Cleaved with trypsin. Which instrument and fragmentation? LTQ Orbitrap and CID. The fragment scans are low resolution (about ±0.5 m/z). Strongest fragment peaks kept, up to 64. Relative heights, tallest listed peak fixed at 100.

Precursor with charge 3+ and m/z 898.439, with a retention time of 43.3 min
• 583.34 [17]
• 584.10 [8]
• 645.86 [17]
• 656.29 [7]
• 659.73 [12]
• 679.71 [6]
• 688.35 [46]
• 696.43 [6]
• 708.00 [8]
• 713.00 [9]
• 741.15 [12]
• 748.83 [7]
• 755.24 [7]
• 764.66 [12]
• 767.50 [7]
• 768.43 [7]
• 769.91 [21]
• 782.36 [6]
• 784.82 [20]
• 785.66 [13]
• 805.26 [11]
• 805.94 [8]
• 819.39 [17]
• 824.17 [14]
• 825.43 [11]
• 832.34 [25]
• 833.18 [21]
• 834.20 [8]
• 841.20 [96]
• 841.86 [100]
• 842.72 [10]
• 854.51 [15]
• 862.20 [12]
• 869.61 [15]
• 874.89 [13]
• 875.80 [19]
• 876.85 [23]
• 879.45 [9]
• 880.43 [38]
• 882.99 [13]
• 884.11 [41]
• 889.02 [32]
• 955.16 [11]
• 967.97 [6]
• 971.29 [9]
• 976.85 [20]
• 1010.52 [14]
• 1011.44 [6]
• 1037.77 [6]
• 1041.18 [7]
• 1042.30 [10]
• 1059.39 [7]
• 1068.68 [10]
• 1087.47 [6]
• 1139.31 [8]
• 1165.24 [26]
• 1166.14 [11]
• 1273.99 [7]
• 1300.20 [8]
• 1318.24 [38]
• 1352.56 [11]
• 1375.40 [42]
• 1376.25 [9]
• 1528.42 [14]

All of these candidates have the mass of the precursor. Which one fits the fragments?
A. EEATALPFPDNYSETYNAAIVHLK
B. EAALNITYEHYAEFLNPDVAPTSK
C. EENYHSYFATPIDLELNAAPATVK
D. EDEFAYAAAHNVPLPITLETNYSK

D.

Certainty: high
Assigned peaks: 741.15: y6, 955.16: y8, 1165.24: y10, 1375.40: y12, 688.35: y12++, 755.24: b6, 1318.24: b12, 659.73: b12++, 708.00: b13++, 1528.42: b14, 764.66: b14++, 869.61: b16++, 976.85: b18++, 1041.18: b19++, 1166.14: y10 M+1, 1376.25: y12 M+1